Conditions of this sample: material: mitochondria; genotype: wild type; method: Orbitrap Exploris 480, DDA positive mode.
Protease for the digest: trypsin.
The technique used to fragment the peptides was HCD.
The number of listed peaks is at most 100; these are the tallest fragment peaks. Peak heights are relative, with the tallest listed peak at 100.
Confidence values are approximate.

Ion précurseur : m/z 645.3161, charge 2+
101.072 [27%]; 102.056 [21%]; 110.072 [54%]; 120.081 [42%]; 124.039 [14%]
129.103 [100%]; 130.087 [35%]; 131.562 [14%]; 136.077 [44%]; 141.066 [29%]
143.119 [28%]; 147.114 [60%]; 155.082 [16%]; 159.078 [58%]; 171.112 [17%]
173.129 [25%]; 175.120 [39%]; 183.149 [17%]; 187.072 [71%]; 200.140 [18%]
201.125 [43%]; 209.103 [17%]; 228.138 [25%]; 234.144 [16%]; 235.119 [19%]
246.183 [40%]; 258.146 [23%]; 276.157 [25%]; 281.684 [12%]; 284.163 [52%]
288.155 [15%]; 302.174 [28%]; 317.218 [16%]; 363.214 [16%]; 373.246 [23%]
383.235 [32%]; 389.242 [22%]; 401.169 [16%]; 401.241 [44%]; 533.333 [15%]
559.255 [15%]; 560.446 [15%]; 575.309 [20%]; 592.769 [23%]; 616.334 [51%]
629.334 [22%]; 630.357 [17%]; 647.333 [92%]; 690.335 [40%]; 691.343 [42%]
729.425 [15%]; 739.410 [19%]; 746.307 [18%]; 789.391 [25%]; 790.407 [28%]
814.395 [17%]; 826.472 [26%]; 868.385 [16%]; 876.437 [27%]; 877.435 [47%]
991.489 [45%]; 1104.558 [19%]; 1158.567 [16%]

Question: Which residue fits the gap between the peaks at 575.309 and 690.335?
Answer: Observed difference: 115.026. Matching residue: aspartate (D). Residue mass: 115.027.

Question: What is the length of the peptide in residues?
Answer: It contains 12 residues.

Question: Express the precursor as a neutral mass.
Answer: With 1.00728 as the proton mass, (m/z − 1.00728) × 2 = 1288.618 Da.

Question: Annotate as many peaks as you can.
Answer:
147.114 y1 +K
276.157 y2 +E
389.242 y3 +L
575.309 y5 +DA
690.335 y6 +D
876.437 y8 +SV
187.072 b2 +GE
129.103 y1-18
130.087 y1-17
258.146 y2-18
159.078 a2
401.169 int(VDDA)
102.056 imm. E

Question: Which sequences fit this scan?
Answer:
1. GELNSVDDALEK - 0.99

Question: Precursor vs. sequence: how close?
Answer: Taking 645.3146 as the calculated m/z, the error equals +2.3 ppm.

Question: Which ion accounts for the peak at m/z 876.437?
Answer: The annotation at m/z 876.437 is y8, which stands for the last 8 residues (SVDDALEK), charge 1+.

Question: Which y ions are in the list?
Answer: y1, y2, y3, y5, y6 and y8.